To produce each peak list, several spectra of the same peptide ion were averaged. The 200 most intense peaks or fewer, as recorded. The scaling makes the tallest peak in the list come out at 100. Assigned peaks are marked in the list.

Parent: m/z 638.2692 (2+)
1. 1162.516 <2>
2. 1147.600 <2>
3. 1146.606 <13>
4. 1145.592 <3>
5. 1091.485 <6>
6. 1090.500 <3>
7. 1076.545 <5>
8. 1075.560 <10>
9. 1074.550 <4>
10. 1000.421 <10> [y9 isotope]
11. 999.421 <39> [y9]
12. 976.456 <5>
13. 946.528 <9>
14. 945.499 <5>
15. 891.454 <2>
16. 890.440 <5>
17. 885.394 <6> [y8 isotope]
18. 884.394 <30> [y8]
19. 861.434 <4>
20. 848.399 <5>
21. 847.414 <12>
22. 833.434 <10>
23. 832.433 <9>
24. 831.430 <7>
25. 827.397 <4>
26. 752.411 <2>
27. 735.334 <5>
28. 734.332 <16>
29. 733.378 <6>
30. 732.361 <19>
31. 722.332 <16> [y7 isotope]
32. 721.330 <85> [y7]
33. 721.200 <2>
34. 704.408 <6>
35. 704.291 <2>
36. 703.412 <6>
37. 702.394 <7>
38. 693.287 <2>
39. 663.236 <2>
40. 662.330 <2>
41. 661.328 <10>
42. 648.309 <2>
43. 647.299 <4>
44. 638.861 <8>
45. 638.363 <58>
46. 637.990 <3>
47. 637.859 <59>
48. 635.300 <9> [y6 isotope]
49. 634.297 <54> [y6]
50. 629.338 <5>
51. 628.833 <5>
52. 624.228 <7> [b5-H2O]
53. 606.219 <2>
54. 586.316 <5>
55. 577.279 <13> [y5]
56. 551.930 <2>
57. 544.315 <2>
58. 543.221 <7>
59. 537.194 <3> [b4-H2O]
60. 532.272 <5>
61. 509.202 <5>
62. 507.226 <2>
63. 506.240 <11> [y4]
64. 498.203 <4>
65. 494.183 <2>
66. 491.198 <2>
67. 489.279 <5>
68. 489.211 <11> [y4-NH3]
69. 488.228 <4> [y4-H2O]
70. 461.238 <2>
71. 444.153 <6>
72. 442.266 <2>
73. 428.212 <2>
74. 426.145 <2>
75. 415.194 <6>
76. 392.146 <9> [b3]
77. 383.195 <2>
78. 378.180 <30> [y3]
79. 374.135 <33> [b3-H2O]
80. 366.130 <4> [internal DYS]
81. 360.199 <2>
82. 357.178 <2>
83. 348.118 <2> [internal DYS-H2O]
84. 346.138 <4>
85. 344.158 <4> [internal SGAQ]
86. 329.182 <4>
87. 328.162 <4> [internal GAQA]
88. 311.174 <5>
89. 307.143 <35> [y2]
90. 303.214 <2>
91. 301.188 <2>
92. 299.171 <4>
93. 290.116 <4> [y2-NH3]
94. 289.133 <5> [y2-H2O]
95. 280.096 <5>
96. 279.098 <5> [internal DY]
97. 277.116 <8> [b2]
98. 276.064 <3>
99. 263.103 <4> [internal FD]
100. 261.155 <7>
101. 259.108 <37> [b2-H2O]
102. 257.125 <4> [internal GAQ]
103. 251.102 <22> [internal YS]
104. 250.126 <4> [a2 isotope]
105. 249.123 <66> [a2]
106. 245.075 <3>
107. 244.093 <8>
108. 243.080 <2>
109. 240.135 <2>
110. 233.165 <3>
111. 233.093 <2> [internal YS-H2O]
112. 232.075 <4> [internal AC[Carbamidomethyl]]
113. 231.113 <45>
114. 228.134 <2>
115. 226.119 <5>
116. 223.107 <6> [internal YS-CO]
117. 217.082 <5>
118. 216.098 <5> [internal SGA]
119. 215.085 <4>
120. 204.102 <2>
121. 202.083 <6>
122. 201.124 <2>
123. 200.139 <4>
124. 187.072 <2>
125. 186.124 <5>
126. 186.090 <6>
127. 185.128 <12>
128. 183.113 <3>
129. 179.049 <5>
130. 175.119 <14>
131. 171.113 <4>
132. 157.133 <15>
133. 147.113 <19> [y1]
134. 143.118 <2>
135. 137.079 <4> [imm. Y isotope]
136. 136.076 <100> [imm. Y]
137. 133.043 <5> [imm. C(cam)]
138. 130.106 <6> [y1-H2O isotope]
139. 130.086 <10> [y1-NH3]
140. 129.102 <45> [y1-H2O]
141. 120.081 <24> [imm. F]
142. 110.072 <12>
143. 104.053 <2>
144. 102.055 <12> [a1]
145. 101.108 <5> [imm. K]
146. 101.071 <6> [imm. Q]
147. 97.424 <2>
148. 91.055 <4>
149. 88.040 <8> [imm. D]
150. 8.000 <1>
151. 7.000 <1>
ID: EFDYSGAQAC[Carbamidomethyl]K [99%]
PTMs: carbamidomethylation on C10
Molecular formula: C54H78N14O20S
Calculated monoisotopic mass: 1274.5238 Da
Backbone bonds with an ion: 9 of 10

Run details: Organism(s): Escherichia coli. Fragmentation type: HCD.